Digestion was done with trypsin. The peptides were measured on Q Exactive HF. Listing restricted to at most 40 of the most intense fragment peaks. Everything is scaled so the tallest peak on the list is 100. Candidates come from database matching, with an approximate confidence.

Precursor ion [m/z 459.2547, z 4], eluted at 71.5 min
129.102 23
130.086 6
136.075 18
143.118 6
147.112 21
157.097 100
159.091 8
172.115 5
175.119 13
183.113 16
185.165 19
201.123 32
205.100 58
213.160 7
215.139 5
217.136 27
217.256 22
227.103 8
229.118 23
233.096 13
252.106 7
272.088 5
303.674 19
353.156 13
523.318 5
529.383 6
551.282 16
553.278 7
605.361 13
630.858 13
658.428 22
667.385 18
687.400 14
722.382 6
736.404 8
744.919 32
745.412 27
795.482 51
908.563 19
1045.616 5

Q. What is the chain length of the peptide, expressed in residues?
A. Length: 15 residues.

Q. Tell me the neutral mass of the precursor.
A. The calculation (m/z − 1.00728) × 4 returns 1832.990 Da.

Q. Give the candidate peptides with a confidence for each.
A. TMLDLTNHIHELLRK
Assignment confidence: 99%

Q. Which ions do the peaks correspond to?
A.
ion	m/z
y_1+	147.112
y_4+	529.383
y_5+	658.428
y_6+	795.482
y_7+	908.563
y_8+	1045.616
y_8++	523.318
y_10++	630.858
y_11++	687.400
y_12++	744.919
b_2+	233.096
y_1-H2O+	129.102
y_1-NH3+	130.086
y_12-NH3++	736.404
a_2+	205.100
internal TNH	353.156